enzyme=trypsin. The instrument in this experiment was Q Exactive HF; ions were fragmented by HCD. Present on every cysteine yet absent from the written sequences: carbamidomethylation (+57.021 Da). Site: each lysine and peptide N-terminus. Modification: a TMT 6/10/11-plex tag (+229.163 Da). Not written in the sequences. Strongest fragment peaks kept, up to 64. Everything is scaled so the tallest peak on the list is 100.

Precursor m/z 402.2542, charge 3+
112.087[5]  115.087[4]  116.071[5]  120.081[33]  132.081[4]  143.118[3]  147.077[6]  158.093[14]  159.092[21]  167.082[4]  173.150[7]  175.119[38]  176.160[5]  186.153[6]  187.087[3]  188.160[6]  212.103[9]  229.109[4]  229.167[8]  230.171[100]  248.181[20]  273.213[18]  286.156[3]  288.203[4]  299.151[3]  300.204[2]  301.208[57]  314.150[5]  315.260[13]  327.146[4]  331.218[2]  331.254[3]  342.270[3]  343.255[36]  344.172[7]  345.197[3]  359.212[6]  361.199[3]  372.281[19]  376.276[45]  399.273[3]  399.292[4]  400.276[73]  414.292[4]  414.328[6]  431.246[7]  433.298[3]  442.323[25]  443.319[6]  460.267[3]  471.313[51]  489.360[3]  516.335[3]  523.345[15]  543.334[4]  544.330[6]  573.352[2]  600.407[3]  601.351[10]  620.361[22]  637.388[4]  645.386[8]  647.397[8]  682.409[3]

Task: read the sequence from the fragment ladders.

The neutral mass is 1203.741 Da for the 3+ precursor at m/z 402.2542.

y ladder, read from the C-terminal end, beginning with water plus a proton (19.018):
y1 376.276: +357.258 = K(+229.16)
y2 523.345: +147.069 = F
y3 637.388: +114.043 = N
Beyond the last y ion, up to the whole peptide (MH+): 567.36 = a stretch that the mass alone does not identify

b series, N-terminal end first, starting from the mass of a proton (1.007):
b1 301.208: +300.201 = A with the terminal +229.16
b2 400.276: +99.068 = V
b3 471.313: +71.037 = A
b5 682.409: +211.096 = tentatively N + P, order unknown
MH+ - H2O - last b ion: 504.33 = tentatively F + K(+229.16), order unknown

The complement of y 637.388 lies 97.05 from b 471.313: P

Spectrum assigned to AVAPNFK (calc. 1203.738 Da).

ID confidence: 0.98
Peak identities: {"imm. F": 120.081, "int PN": 212.103, "intact tag": 230.171, "a1": 273.213, "b1": 301.208, "y4-17^2": 359.212, "a2": 372.281, "y1": 376.276, "b2": 400.276, "a3": 443.319, "b3": 471.313, "y2": 523.345, "y3-17": 620.361, "y3": 637.388, "b5": 682.409}